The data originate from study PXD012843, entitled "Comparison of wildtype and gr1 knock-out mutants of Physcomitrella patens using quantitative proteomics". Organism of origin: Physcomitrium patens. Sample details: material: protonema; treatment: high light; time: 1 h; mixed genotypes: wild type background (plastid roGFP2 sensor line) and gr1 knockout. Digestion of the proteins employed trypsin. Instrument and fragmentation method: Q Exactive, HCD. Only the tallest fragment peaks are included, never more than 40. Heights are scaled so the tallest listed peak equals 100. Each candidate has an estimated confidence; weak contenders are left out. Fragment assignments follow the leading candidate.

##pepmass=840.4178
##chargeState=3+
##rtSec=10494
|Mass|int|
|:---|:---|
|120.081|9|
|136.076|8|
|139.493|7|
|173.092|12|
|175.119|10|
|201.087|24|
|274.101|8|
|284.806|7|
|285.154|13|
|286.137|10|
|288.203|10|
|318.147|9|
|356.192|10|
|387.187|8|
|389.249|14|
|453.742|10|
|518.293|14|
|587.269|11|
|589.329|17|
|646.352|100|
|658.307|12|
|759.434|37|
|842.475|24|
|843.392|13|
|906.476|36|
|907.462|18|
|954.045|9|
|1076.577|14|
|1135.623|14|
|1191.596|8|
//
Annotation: 175.12 -> y1, 288.20 -> y2, 389.25 -> y3, 518.29 -> y4, 589.33 -> y5, 646.35 -> y6, 759.43 -> y7, 906.48 -> y8, 453.74 -> y8++, 1076.58 -> y10, 1191.60 -> y11, 201.09 -> b2, 587.27 -> b6, 658.31 -> b7, 843.39 -> b9, 842.48 -> y8-CH4SO, 173.09 -> a2, 274.10 -> int(DGT), 285.15 -> int(VAN), 318.15 -> int(GIM[+15.9949]), 356.19 -> int(VANA), 387.19 -> int(ATDV)
Putative peptide: AEATDVANAVLDGTDGIM[+15.9949]LGAETLR
Assignment confidence: 99%
Modified residues: oxidation on M18
Calculated monoisotopic mass: 2518.2221 Da
Neutral mass: 2518.232 Da